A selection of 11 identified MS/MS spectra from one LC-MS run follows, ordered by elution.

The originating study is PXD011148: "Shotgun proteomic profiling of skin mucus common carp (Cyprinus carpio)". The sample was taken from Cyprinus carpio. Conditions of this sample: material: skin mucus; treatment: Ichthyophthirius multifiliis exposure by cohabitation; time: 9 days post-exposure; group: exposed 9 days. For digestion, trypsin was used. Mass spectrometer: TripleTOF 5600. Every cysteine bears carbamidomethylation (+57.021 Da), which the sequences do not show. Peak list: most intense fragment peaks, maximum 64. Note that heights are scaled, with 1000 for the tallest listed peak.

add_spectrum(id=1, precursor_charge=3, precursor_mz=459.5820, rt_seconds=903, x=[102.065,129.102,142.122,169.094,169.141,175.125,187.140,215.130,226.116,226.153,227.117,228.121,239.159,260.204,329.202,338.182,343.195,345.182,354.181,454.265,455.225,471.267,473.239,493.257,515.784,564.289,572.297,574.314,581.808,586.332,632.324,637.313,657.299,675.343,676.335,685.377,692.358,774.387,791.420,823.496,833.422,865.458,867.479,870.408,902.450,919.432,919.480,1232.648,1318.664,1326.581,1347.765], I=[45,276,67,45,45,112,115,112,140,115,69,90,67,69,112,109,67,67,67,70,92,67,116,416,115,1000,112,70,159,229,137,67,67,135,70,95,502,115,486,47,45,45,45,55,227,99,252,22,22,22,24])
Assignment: LTDKQVQAGNFR
Estimated confidence: 99%
Chemical formula: C59H97N19O19
Error: +2.4 ppm
Backbone bonds with an ion: 8 of 11
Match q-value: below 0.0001
Observed mass: 1375.724 Da
Order taken from the database: D3-K4, N10-R12
Assignments: 343.20 (b6^2) | 471.27 (b9^2) | 473.24 (int. TDKQ) | 493.26 (y4) | 515.78 (y9-17^2) | 564.29 (y5) | 581.81 (y10^2) | 586.33 (b5) | 632.32 (y11^2) | 685.38 (b6) | 692.36 (y6) | 774.39 (y7-17) | 791.42 (y7) | 867.48 (b8-17) | 902.45 (y8-17) | 919.48 (y8)

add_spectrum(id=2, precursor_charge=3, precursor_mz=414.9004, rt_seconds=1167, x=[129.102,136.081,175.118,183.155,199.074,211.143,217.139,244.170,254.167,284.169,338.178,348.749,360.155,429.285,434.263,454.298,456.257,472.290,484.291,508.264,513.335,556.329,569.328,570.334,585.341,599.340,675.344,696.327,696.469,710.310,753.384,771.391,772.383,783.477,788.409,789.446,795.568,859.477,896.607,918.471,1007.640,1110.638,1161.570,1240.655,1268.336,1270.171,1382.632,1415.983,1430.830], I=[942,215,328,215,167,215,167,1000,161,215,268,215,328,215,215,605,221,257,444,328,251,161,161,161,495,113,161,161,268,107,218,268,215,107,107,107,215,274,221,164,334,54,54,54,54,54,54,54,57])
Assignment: KVPFDATSLHK
Estimated confidence: 99%
Chemical formula: C57H91N15O16
Error: +2.0 ppm
Backbone bonds with an ion: 6 of 10
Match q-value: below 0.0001
Observed mass: 1241.679 Da
Order taken from the database: K1-V2, D5-A6, S8-L9, H10-K11
Assignments: 129.10 (y1-18) | 211.14 (b2-17) | 284.17 (y2) | 360.16 (int. PFD) | 472.29 (b4) | 484.29 (y4) | 508.26 (y9^2) | 585.34 (y5) | 753.38 (y7-18) | 771.39 (y7) | 918.47 (y8)

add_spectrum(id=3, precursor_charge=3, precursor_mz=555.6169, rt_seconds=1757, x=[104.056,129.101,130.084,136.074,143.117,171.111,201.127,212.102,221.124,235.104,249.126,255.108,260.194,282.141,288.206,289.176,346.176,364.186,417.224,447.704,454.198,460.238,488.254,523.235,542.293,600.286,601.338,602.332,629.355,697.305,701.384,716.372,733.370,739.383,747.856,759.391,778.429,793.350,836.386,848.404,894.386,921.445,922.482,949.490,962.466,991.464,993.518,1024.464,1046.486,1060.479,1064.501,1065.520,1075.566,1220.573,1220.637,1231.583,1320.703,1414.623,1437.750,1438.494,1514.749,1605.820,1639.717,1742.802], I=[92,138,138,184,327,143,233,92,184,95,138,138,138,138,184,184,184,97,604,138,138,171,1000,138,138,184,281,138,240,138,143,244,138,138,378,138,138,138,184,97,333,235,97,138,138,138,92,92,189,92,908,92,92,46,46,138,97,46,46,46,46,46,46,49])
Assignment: GLTYRDSGVDIAAGNR
Estimated confidence: 90%
Chemical formula: C69H113N23O25
Error: +0.6 ppm
Backbone bonds with an ion: 5 of 15
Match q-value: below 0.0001
Observed mass: 1663.829 Da
Order taken from the database: G1-L2, T3-V9, A13-R16
Assignments: 136.07 (Y immonium) | 143.12 (a2) | 171.11 (b2) | 417.22 (y4) | 488.25 (y5) | 601.34 (y6) | 716.37 (y7) | 747.86 (y14^2) | 949.49 (b9) | 1046.49 (b10-18) | 1064.50 (b10) | 1231.58 (b12-17)

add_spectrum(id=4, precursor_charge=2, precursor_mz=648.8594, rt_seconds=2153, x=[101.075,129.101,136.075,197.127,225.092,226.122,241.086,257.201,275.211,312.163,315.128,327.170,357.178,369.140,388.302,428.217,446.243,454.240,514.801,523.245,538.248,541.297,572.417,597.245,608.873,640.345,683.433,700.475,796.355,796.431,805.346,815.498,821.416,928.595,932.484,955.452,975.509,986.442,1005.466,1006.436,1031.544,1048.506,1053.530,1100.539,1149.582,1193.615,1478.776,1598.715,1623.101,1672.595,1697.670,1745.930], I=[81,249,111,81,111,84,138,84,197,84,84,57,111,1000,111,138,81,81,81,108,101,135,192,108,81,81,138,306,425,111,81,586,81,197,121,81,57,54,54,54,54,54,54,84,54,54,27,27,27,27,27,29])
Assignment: [Gln->pyro-Glu]-QEQLDQAIIKK
Estimated confidence: 99%
Chemical formula: C57H97N15O19
Error: -3.3 ppm
Backbone bonds with an ion: 7 of 10
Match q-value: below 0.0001
Observed mass: 1295.704 Da
Order taken from the database: Q1-E2
Assignments: 241.09 (b2) | 275.21 (y2) | 357.18 (int. QLD) | 369.14 (b3) | 428.22 (int. LDQA) | 572.42 (y5) | 597.25 (b5) | 640.35 (precursor-17^2) | 683.43 (y6-17) | 700.48 (y6) | 796.36 (b7) | 815.50 (y7) | 928.60 (y8)

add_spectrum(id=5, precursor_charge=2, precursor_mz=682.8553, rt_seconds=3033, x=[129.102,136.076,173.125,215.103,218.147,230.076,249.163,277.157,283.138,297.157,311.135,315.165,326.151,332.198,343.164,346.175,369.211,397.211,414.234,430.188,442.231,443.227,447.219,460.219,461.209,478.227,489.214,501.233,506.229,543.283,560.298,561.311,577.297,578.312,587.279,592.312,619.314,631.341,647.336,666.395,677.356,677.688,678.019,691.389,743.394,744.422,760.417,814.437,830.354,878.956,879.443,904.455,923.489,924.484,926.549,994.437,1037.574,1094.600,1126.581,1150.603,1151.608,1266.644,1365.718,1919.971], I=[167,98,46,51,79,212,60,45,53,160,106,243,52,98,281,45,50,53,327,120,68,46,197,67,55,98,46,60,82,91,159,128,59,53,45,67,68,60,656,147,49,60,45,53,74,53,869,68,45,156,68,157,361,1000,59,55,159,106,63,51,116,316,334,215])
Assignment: [Acetyl]-ATGTIGTLGAFDAK
Estimated confidence: 90%
Chemical formula: C60H97N15O21
Error: -1.7 ppm
Backbone bonds with an ion: 5 of 13
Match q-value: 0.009
Observed mass: 1363.696 Da
Order taken from the database: A1-T2, G3-I5, T7-G9, A10-D12, A13-K14
Assignments: 129.10 (y1-18) | 215.10 (b2) | 218.15 (y2) | 315.17 (y3-18) | 543.28 (b6) | 814.44 (b9) | 879.44 (y9) | 1150.60 (y12)

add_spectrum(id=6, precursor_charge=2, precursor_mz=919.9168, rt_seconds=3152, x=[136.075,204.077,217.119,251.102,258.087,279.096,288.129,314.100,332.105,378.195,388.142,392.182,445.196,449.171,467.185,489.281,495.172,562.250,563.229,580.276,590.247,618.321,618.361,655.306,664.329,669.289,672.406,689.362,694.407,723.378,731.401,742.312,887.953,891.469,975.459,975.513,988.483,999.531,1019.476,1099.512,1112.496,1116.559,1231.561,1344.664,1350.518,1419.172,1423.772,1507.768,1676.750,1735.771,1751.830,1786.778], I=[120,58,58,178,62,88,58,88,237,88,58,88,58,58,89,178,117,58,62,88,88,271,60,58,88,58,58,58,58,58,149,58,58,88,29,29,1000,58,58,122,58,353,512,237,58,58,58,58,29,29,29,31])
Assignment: TDDYLDQPCIESINR
Estimated confidence: 99%
Chemical formula: C76H119N21O30S
Error: +2.1 ppm
Backbone bonds with an ion: 8 of 14
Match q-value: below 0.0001
Observed mass: 1837.819 Da
Order taken from the database: T1-D3, P8-C9, S12-R15
Assignments: 136.08 (Y immonium) | 251.10 (int. DY-28) | 279.10 (int. DY) | 314.10 (b3-18) | 332.11 (b3) | 392.18 (int. DYL) | 489.28 (y4) | 495.17 (b4) | 590.25 (b5-18) | 618.32 (y5) | 664.33 (y11-17^2) | 731.40 (y6) | 988.48 (y8) | 1099.51 (y9-17) | 1116.56 (y9) | 1231.56 (y10) | 1344.66 (y11)

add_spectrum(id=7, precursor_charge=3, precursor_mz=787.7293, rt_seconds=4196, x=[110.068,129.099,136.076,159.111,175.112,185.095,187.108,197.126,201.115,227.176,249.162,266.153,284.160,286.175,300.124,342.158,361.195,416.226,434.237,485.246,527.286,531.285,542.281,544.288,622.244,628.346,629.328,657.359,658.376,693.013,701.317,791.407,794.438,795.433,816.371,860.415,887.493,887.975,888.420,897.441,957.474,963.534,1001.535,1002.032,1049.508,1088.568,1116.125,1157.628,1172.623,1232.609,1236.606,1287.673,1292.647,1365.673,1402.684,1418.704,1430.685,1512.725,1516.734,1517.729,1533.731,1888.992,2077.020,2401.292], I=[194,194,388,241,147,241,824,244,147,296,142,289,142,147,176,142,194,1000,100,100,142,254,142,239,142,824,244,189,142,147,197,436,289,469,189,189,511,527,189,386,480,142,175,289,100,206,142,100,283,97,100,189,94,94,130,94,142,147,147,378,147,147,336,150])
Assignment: SVVPSVYLDDDTIYHLQPSGR
Estimated confidence: 90%
Chemical formula: C105H161N27O35
Error: +0.5 ppm
Backbone bonds with an ion: 7 of 20
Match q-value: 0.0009
Observed mass: 2360.166 Da
Order taken from the database: S1-V2, P4-I13, P18-R21
Assignments: 136.08 (Y immonium) | 159.11 (a2) | 187.11 (b2) | 266.15 (int. VPS-18) | 284.16 (int. VPS) | 286.18 (b3) | 416.23 (y4) | 527.29 (y9-17^2) | 544.29 (y5) | 657.36 (y6) | 794.44 (y7) | 888.42 (y15-17^2) | 957.47 (y8)

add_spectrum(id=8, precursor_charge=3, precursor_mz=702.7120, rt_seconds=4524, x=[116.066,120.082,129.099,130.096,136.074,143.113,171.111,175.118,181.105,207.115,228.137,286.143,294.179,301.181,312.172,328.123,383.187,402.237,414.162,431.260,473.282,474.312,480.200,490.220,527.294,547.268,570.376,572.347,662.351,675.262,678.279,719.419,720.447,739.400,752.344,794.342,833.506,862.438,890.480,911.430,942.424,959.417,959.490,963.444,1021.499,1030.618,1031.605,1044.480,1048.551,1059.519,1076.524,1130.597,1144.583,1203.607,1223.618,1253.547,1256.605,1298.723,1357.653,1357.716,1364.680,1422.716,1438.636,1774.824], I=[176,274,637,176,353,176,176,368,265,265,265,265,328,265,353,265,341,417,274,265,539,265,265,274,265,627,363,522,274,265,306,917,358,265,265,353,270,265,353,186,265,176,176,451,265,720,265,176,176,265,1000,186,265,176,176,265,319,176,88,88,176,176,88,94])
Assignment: IKAEYEGDGIPTIFVAVAGR
Estimated confidence: 90%
Chemical formula: C96H152N24O29
Error: -0.7 ppm
Backbone bonds with an ion: 6 of 19
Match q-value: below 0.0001
Observed mass: 2105.114 Da
Order taken from the database: I1-G9, P11-I13, A16-G19
Assignments: 120.08 (F immonium) | 136.07 (Y immonium) | 175.12 (y1) | 473.28 (y5) | 572.35 (y6) | 719.42 (y7) | 963.44 (b9) | 1030.62 (y10) | 1059.52 (b10-17) | 1076.52 (b10) | 1256.61 (b12-18) | 1298.72 (y13-17)

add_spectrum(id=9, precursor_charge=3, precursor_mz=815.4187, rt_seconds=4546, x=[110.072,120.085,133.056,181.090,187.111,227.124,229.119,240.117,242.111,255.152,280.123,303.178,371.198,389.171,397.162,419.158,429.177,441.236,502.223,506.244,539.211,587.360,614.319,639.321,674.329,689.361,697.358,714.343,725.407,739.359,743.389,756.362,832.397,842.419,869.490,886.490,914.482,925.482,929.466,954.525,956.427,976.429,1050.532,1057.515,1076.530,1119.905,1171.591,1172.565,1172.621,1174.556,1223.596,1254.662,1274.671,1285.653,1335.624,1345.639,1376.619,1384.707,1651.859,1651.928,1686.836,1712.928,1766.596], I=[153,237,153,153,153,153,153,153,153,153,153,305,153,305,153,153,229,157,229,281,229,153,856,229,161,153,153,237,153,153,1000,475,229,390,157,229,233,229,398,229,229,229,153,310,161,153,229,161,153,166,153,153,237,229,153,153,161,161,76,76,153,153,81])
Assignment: FNQNGLVISSVDIQSVEPVDQR
Estimated confidence: 90%
Chemical formula: C105H170N30O37
Error: -0.0 ppm
Backbone bonds with an ion: 8 of 21
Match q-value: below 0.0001
Observed mass: 2443.234 Da
Order taken from the database: F1-L6, V7-I8, D12-I13, S15-E17, P18-D20, Q21-R22
Assignments: 303.18 (y2) | 614.32 (y5) | 674.33 (b6) | 756.36 (b7-17) | 886.49 (b8) | 929.47 (y8) | 1057.52 (y9) | 1285.65 (y11) | 1384.71 (y12)

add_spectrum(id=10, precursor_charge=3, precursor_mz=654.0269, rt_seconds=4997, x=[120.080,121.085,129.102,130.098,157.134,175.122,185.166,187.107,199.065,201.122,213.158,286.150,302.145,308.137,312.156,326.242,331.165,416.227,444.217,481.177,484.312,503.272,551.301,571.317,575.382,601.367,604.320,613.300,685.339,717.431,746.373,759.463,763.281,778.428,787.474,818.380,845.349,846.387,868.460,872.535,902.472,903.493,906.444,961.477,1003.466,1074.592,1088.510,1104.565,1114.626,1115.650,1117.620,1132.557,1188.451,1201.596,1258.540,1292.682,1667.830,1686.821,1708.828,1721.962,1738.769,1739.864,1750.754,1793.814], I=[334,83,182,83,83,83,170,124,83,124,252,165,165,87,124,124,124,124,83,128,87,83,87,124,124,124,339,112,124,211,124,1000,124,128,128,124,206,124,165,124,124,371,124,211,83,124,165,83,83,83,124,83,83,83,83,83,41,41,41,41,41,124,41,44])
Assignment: VLIFQEDNEIPSTLLTK
Estimated confidence: 90%
Chemical formula: C89H146N20O29
Error: +1.2 ppm
Backbone bonds with an ion: 7 of 16
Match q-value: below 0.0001
Observed mass: 1959.059 Da
Order taken from the database: V1-L2, F4-Q5, E6-D7, N8-E9, P11-S12, T13-K17
Assignments: 120.08 (F immonium) | 121.09 (F immonium+i) | 129.10 (y1-18) | 185.17 (a2) | 213.16 (b2) | 326.24 (b3) | 575.38 (y5) | 601.37 (b5) | 759.46 (y7) | 872.54 (y8) | 1088.51 (b9) | 1115.65 (y10) | 1201.60 (b10)

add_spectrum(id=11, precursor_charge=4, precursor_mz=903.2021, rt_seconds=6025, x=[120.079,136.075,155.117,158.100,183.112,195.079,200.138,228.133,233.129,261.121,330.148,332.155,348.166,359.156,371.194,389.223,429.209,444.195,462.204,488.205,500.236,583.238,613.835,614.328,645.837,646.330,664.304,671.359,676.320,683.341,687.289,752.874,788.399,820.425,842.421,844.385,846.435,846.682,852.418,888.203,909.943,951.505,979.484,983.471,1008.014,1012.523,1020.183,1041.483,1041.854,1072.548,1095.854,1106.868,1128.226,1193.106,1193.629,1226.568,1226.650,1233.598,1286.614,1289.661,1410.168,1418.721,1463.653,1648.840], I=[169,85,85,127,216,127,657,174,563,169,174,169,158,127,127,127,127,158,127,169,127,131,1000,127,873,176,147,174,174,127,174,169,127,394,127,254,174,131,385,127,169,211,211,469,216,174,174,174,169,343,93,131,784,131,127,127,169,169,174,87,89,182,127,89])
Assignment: NLPYSVTQEELKEIFDQAVDIRIPM[Oxidation]GNSGSSR
Estimated confidence: 90%
Chemical formula: C155H249N43O54S
Error: +0.3 ppm
Backbone bonds with an ion: 12 of 31
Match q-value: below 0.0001
Observed mass: 3608.779 Da
Order taken from the database: N1-L2, Y4-S5, T7-E9, E10-I14, V19-D20, I21-M25, G26-R32
Assignments: 120.08 (F immonium) | 136.08 (Y immonium) | 200.14 (a2) | 228.13 (b2) | 332.16 (y3-17) | 359.16 (int. TQE) | 500.24 (int. QEEL) | 613.84 (y12-64^2) | 645.84 (y12^2) | 664.30 (y7) | 752.87 (y14^2) | 788.40 (y15^2) | 820.43 (y16-64^2) | 844.39 (y9-64) | 852.42 (y16^2) | 909.94 (y17^2) | 979.48 (y26^3) | 983.47 (y18^2) | 1012.52 (y27^3) | 1095.85 (y29^3) | 1128.23 (y30^3) | 1289.66 (y23^2)